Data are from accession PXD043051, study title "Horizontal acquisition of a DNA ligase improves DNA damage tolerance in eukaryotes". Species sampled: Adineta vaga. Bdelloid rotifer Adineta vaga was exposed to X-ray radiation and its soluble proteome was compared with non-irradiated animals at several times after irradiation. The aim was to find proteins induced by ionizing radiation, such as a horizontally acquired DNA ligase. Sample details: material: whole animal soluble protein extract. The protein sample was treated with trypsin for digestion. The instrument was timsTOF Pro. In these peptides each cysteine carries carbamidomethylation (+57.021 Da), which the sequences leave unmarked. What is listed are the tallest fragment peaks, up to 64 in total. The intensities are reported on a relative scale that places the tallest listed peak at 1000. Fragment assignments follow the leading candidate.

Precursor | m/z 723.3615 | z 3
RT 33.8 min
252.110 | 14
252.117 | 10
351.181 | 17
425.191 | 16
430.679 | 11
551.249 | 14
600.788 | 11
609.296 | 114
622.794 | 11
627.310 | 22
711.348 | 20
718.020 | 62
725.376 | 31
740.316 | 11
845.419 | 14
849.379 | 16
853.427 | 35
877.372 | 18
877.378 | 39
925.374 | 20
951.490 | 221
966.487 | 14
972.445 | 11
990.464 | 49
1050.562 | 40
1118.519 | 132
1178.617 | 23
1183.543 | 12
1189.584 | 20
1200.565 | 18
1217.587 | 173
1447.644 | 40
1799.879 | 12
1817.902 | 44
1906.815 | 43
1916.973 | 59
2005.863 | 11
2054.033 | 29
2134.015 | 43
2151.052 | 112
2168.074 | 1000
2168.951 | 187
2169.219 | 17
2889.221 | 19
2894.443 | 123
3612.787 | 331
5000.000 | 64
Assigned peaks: 627.31 is y5, 951.49 is y8, 1050.56 is y9, 1178.62 is y10, 845.42 is y14²⁺, 1817.90 is y15, 1916.97 is y16, 2054.03 is y17, 252.11 is b2, 351.18 is b3, 740.32 is b6, 877.37 is b7, 990.46 is b8, 1118.52 is b9, 1217.59 is b10, 609.30 is b10²⁺, 1799.88 is y15-H2O, 430.68 is b7-NH3²⁺, 972.45 is b8-H2O, 551.25 is b9-NH3²⁺, 1200.57 is b10-NH3, 600.79 is b10-NH3²⁺, 849.38 is a7, 2168.07 is precursor
Candidate sequences:
1) NHVQCTHIQVPQVSTTYR [99%]
Formula: C92H146N30O29S
Calculated mass: 2167.0593 Da
Intensity explained: 62%
Precursor neutral mass: 2167.063 Da
Residues the ladder does not order: C5-T6, P11-V13, S14-R18